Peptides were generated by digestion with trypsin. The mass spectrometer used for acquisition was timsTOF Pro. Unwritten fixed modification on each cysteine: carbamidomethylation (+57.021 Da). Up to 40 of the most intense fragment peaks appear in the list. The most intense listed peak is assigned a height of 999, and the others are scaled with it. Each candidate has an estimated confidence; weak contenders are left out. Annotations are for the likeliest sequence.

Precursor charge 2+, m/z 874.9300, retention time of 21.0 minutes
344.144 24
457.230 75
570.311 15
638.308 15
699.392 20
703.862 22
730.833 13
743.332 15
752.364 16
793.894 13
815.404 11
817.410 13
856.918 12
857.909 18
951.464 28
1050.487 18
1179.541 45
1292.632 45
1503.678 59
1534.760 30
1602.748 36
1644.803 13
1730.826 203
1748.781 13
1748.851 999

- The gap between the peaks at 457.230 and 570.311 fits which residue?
  A residue mass of 113.084, that of leucine or isoleucine (L/I), matches the observed gap of 113.081.

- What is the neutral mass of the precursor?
  1747.845 Da, where the mass equals 2 times (m/z − 1.00728).

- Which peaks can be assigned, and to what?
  {"344.144": "b3+", "457.230": "b4+", "570.311": "b5+", "638.308": "y11-NH3++", "743.332": "b13-H2O++", "817.410": "y14++", "951.464": "y8+", "1050.487": "b9+", "1179.541": "y10+", "1292.632": "y11+", "1503.678": "b13+", "1534.760": "y13+", "1602.748": "b14+", "1748.851": "precursor+"}

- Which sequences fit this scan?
  DVEIINNHDNTHTVK [high]

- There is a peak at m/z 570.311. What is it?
  Ion: b5+. m/z: 570.311. Corresponds to the first 5 residues (DVEII), charge 1+.

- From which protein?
  Filamin-A isoform X1 (LOC100380643, A0A1S3LGS3, Salmo salar), residues 924 to 938 (shared; other genes: 1).

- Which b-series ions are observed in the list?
  b3, b4, b5, b9, b13 and b14.

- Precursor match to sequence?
  The calculated value is m/z 874.9317, and the resulting error is -2.0 ppm.